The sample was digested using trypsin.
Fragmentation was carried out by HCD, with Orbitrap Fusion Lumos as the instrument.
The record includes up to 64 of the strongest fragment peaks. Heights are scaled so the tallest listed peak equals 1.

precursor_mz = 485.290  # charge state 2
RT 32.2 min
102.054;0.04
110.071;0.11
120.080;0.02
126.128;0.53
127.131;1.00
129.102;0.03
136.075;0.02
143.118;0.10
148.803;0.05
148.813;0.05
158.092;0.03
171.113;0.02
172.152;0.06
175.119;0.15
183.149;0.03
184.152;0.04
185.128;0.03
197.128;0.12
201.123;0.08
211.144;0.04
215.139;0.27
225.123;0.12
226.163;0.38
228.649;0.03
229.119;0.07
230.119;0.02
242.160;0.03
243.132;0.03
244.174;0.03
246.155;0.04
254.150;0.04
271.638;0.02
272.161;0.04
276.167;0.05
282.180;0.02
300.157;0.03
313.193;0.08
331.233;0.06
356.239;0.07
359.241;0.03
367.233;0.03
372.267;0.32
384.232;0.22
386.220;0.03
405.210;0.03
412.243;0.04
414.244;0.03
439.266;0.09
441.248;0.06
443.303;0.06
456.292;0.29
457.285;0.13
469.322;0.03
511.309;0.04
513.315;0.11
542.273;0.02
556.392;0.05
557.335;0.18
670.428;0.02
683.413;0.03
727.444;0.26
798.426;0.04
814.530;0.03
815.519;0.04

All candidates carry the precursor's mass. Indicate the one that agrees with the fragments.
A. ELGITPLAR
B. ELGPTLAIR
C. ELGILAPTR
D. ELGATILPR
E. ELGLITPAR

Answer: A
Counting the matched b and y ions gives 10 for A, 6 for B, 7 for C, 5 for D and 7 for E.

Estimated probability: 99%
Peak labels: 175.119 -> y1 +R | 246.155 -> y2 +A | 359.241 -> y3 +L | 456.292 -> y4 +P | 228.649 -> y4^2 | 557.335 -> y5 +T | 670.428 -> y6 +I | 727.444 -> y7 +G | 243.132 -> b2 +EL | 300.157 -> b3 +G | 158.092 -> y1-NH3 | 439.266 -> y4-NH3 | 225.123 -> b2-H2O | 102.054 -> a1 | 215.139 -> a2 | 272.161 -> a3 | 282.180 -> int PLA